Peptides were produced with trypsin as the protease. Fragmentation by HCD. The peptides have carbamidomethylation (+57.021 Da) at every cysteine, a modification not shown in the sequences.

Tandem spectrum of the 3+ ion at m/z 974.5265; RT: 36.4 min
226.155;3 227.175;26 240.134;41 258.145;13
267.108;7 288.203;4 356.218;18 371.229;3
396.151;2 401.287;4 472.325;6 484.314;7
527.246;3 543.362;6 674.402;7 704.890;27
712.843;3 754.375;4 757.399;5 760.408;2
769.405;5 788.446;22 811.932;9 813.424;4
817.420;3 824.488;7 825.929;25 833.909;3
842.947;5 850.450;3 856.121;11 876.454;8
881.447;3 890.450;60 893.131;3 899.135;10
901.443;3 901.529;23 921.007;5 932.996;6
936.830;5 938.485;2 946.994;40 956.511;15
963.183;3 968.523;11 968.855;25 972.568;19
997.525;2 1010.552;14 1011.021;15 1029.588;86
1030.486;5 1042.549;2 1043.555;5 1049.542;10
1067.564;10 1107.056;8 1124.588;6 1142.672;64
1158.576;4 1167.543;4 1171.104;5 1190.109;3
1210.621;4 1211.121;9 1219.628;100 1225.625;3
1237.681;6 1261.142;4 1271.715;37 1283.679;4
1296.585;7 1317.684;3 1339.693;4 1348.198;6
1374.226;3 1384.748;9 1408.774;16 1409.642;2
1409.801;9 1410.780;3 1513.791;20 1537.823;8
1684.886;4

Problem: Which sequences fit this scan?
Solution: LLEKPKDADNLFEHELGALNMAALLR, probability 0.99

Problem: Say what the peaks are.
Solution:
* 288.203 = y2+
* 401.287 = y3+
* 472.325 = y4+
* 543.362 = y5+
* 674.402 = y6+
* 788.446 = y7+
* 901.529 = y8+
* 972.568 = y9+
* 1029.588 = y10+
* 1142.672 = y11+
* 1271.715 = y12+
* 1408.774 = y13+
* 704.890 = y13++
* 1537.823 = y14+
* 769.405 = y14++
* 1684.886 = y15+
* 842.947 = y15++
* 956.511 = y17++
* 1049.542 = y19++
* 1107.056 = y20++
* 1171.104 = y21++
* 1219.628 = y22++
* 1283.679 = y23++
* 856.121 = y23+++
* 1348.198 = y24++
* 899.135 = y24+++
* 936.830 = y25+++
* 227.175 = b2+
* 356.218 = b3+
* 484.314 = b4+
* 824.488 = b7+
* 1010.552 = b9+
* 1124.588 = b10+
* 1237.681 = b11+
* 1384.748 = b12+
* 1513.791 = b13+
* 757.399 = b13++
* 825.929 = b14++
* 890.450 = b15++
* 946.994 = b16++
* 1011.021 = b18++
* 1067.564 = b19++
* 1190.109 = b21++
* 1225.625 = b22++
* 1261.142 = b23++
* 1317.684 = b24++
* 1374.226 = b25++
* 760.408 = y14-H2O++
* 1210.621 = y22-H2O++
* 1211.121 = y22-NH3++
* 1339.693 = y24-NH3++
* 817.420 = b14-NH3++
* 881.447 = b15-H2O++
* 938.485 = b16-NH3++
* 968.523 = parent-H2O+++
* 968.855 = parent-NH3+++
* 226.155 = int. KP
* 240.134 = int. EK-H2O
* 258.145 = int. EK
* 267.108 = int. EH
* 371.229 = int. LEK
* 396.151 = int. EHE
* 527.246 = int. PKDAD